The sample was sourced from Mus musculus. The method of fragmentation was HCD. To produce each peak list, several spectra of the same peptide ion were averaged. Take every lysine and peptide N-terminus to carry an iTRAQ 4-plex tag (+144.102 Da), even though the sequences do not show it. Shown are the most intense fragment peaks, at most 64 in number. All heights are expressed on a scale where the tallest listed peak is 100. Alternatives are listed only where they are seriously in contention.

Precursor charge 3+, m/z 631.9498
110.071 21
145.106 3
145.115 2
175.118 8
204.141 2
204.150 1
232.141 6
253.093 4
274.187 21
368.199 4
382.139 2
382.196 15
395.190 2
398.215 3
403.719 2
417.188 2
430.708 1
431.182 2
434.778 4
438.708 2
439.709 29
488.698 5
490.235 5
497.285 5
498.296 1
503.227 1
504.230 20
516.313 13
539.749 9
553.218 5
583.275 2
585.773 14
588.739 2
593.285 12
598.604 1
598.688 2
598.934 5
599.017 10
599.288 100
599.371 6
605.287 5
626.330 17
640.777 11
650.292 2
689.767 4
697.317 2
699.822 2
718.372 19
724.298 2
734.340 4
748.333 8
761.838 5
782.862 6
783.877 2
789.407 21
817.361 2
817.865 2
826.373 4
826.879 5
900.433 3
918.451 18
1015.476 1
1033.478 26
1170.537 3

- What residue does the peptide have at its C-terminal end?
  The residue is arginine (R).

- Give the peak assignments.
  175.118  y1
274.187  y2
516.313  y4
718.372  y6
789.407  y7
918.451  y8
1033.478  y9
1170.537  y10
585.773  y10^2
650.292  y11^2
699.822  y12^2
232.141  b1
724.298  b5
431.182  b6^2
488.698  b7^2
553.218  b8^2
588.739  b9^2
689.767  b11^2
498.296  y4-H2O
900.433  y8-H2O
1015.476  y9-H2O
734.340  y13-H3PO4^2
782.862  y14-H3PO4^2
398.215  b3-H3PO4
497.285  b4-H3PO4
626.330  b5-H3PO4
382.196  b6-H3PO4^2
439.709  b7-H3PO4^2
504.230  b8-H3PO4^2
539.749  b9-H3PO4^2
640.777  b11-H3PO4^2
697.317  b12-H3PO4^2
761.838  b13-H3PO4^2
599.288  parent-H3PO4^3
253.093  int HD
382.139  int EHD
110.071  imm H
145.106  whole tag

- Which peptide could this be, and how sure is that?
  SPS[Phospho]VEHDEASDLEVR
P(correct): 0.95

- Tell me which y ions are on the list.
  y1, y2, y4, y6, y7, y8, y9, y10, y11 and y12.